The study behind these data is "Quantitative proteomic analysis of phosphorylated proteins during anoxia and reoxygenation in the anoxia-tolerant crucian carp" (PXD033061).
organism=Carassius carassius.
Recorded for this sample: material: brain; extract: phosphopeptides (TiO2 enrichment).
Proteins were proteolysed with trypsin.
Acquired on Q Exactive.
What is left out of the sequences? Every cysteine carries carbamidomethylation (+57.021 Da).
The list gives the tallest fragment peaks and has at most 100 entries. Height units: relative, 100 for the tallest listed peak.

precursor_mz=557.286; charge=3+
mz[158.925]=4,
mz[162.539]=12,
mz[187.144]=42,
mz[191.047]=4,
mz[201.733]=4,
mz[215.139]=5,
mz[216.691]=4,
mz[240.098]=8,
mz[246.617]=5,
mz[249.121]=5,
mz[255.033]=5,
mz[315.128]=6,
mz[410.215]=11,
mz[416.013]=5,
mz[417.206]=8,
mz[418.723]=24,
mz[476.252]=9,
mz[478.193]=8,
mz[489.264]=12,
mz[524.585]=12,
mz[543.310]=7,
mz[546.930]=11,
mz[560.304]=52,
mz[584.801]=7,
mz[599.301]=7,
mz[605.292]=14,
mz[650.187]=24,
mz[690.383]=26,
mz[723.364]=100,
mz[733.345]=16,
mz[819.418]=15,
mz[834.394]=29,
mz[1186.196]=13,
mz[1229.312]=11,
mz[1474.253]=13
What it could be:
#1 TLKAEFEQYAENVK	0.99
Mods: none
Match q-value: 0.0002
Source protein: Acyl-CoA-binding domain-containing protein 7-like (LOC113116608, A0A6P6R5Z6)
What each peak is: [(187.144, "a2"), (215.139, "b2"), (315.128, "AEN internal"), (410.215, "b7²⁺"), (417.206, "y7-H2O²⁺"), (476.252, "KAEF internal"), (478.193, "YAEN internal"), (489.264, "y4"), (543.310, "b5"), (560.304, "y5"), (690.383, "b6"), (723.364, "y6"), (819.418, "b7"), (834.394, "y7-NH3")]